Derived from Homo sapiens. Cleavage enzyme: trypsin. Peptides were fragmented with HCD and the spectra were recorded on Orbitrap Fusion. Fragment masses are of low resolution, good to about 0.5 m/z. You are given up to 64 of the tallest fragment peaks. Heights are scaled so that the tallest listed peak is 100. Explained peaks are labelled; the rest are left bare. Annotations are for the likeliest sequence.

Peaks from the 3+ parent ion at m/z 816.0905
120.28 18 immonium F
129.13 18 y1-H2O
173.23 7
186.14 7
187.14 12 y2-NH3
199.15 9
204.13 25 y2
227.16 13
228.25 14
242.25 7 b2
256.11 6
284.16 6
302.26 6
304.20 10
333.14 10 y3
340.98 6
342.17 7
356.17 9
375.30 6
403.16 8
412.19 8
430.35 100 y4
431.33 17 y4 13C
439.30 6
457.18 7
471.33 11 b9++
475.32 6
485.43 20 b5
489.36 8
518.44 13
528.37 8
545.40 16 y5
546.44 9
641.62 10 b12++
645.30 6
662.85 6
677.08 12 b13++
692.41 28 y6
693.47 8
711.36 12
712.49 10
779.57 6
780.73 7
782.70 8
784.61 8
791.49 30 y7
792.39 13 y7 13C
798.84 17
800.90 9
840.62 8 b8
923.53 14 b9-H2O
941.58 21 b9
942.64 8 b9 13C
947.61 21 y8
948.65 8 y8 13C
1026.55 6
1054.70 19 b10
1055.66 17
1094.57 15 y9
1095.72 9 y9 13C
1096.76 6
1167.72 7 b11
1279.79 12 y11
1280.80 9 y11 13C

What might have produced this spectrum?
- LKGADPEETILNAFK(fo)VFDPEGK (fairly high)

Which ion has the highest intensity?
m/z 430.35 is assigned as y4, that is, the last 4 residues (PEGK), charge 1+.

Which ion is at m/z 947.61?
The peak at m/z 947.61 is y8: the last 8 residues (KVFDPEGK), charge 1+.

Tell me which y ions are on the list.
y2, y3, y4, y5, y6, y7, y8, y9 and y11.

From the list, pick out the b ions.
b2, b5, b8, b9, b10, b11, b12 and b13.